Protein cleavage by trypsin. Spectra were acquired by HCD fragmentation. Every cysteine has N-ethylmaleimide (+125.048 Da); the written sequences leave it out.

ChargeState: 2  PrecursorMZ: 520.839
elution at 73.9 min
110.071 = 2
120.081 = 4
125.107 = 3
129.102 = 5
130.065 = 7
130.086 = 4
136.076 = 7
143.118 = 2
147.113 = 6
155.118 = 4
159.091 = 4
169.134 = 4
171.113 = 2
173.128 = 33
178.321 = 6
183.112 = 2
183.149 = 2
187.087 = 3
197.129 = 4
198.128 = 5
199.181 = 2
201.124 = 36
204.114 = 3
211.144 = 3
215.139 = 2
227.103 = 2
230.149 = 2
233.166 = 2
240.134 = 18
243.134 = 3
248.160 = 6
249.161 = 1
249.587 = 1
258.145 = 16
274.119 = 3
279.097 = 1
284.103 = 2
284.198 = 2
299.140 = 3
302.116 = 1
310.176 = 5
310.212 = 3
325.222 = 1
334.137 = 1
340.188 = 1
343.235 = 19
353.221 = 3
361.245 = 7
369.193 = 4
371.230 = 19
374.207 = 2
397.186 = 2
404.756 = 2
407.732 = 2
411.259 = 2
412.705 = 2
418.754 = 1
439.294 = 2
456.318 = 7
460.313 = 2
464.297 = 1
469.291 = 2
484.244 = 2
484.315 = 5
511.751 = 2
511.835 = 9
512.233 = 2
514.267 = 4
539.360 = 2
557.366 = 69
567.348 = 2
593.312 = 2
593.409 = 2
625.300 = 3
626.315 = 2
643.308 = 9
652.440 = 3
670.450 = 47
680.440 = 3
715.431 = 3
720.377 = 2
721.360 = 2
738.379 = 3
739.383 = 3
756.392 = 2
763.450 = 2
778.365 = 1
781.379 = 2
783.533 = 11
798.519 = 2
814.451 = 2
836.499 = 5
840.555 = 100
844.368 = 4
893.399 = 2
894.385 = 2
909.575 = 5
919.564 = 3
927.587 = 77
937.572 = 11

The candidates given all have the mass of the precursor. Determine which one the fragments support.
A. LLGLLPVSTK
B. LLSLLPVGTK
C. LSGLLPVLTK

Result: C, LSGLLPVLTK. Ion matches (b and y): 5 for A, 4 for B and 15 for C.

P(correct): 0.99
Assignments: 147.113 y1, 248.160 y2, 361.245 y3, 460.313 y4, 557.366 y5, 670.450 y6, 783.533 y7, 840.555 y8, 927.587 y9, 464.297 y9(2+), 201.124 b2, 258.145 b3, 371.230 b4, 484.315 b5, 680.440 b7, 129.102 y1-H2O, 130.086 y1-NH3, 343.235 y3-H2O, 539.360 y5-H2O, 652.440 y6-H2O, 909.575 y9-H2O, 183.112 b2-H2O, 240.134 b3-H2O, 353.221 b4-H2O, 173.128 a2, 230.149 a3, 456.318 a5, 511.835 precursor-H2O(2+), 143.118 internal-GL-CO, 169.134 internal-PV-CO, 171.113 internal-GL, 183.149 internal-LP-CO, 197.129 internal-PV, 211.144 internal-LP, 215.139 internal-LT, 284.198 internal-GLL, 310.212 internal-LPV, 411.259 internal-PVLT